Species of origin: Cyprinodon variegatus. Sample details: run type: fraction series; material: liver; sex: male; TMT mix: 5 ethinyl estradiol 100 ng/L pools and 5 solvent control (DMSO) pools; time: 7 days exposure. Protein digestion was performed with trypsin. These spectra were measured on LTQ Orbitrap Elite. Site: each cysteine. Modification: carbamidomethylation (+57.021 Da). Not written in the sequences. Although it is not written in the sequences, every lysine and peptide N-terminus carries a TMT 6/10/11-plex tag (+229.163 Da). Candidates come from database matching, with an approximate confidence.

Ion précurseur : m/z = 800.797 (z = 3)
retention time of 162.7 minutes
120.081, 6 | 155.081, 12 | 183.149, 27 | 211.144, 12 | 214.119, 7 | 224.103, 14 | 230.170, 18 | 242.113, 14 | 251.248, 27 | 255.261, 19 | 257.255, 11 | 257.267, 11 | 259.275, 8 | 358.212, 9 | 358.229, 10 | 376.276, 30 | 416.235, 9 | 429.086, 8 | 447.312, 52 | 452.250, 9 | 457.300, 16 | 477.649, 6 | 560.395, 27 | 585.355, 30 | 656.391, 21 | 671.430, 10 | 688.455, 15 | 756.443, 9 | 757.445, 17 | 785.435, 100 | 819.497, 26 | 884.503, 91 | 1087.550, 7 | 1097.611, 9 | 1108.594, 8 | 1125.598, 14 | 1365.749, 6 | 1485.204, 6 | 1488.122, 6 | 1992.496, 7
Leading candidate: QVQAEVPGSPIFVMQLAK - 0.99
Molecular formula: C104[13C]8H184N24[15N]2O29S
Calculated mass: 2399.3652 Da
Share of listed intensity explained: 79%
Observed mass: 2399.369 Da
Identified fragments:
120.081 immonium F
155.081 PG internal
183.149 PI-CO internal
211.144 PI internal
224.103 PGS-H2O internal
230.170 tag ion
242.113 PGS internal
358.212 PIF internal
358.229 b1
376.276 y1
447.312 y2
452.250 PGSPI internal
457.300 b2
560.395 y3
585.355 b3
656.391 b4
671.430 y4-NH3
688.455 y4
757.445 a5
785.435 b5
819.497 y5
884.503 b6
1097.611 a9
1125.598 b9